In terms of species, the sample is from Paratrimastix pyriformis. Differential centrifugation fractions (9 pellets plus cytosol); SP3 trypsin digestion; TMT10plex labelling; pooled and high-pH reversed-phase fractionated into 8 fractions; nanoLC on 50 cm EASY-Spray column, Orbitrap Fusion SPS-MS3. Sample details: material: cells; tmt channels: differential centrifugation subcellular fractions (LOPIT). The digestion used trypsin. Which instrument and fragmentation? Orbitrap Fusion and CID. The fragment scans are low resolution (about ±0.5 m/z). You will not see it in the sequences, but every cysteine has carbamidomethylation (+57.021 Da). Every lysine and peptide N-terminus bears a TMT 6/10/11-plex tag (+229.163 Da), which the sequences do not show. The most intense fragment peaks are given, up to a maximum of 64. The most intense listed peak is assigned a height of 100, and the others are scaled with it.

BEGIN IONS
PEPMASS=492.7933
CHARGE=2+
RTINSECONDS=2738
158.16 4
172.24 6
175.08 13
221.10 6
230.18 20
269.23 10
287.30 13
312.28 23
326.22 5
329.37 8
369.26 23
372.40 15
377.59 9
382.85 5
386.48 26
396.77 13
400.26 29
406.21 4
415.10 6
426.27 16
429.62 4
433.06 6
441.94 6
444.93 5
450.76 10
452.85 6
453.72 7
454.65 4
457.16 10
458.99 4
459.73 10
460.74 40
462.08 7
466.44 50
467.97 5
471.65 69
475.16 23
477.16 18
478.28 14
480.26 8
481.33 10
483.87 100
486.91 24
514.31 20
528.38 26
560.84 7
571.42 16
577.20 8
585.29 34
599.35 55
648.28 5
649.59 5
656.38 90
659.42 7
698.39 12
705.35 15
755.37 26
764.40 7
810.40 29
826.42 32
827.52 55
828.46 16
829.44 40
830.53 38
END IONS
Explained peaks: [(483.87, "prec-H2O++"), (656.38, "b6"), (599.35, "b5"), (585.29, "y7"), (810.40, "b8"), (400.26, "b2"), (528.38, "b4"), (369.26, "y4-NH3"), (514.31, "y6"), (372.40, "a2"), (175.08, "y1"), (287.30, "b1"), (698.39, "y8"), (457.16, "y5"), (329.37, "y3"), (158.16, "y1-NH3")]
Proposed peptide: GLAGAGPGR (99%)
Chemical formula: C39[13C]4H74N13[15N]O12
Precursor mass error: +0.5 ppm
Cleavages seen: 7 of 8
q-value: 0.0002
Organism: Paratrimastix pyriformis
Observed mass: 983.572 Da
Order not shown by the fragments: P7-G8